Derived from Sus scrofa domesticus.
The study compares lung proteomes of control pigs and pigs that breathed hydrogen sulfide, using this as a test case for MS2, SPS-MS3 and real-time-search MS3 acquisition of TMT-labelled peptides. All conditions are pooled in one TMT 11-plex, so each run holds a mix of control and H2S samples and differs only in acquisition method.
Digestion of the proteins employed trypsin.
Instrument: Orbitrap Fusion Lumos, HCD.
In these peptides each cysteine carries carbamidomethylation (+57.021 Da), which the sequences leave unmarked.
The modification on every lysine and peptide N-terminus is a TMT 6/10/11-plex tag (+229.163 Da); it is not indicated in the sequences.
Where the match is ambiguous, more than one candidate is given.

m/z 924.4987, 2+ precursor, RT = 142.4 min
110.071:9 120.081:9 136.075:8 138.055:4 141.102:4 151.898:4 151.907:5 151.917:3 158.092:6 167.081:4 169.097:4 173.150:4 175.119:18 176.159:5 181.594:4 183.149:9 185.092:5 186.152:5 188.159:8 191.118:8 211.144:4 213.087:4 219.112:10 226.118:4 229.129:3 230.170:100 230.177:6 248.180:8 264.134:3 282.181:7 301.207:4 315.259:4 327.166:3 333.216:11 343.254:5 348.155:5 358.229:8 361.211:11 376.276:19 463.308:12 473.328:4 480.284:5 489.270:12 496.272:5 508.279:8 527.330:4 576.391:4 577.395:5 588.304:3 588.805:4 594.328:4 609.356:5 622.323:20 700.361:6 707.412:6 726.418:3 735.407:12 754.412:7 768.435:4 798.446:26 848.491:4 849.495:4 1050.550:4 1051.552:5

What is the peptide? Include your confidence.
MFNIISDSPSPIAAR
Match confidence: 99%

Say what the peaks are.
230.17: tag ion | 798.45: y8 | 622.32: b3 | 175.12: y1 | 735.41: b4 | 333.22: a1 | 361.21: b1 | 120.08: F immonium | 508.28: b2 | 282.18: int. PIA | 707.41: a4 | 158.09: y1-NH3 | 480.28: a2 | 1051.55: b7 isotope | 849.50: b5 isotope | 527.33: y5 | 1050.55: b7 | 594.33: a3 | 848.49: b5 | 229.13: y2-NH3

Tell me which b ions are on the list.
b1, b2, b3, b4, b5 and b7.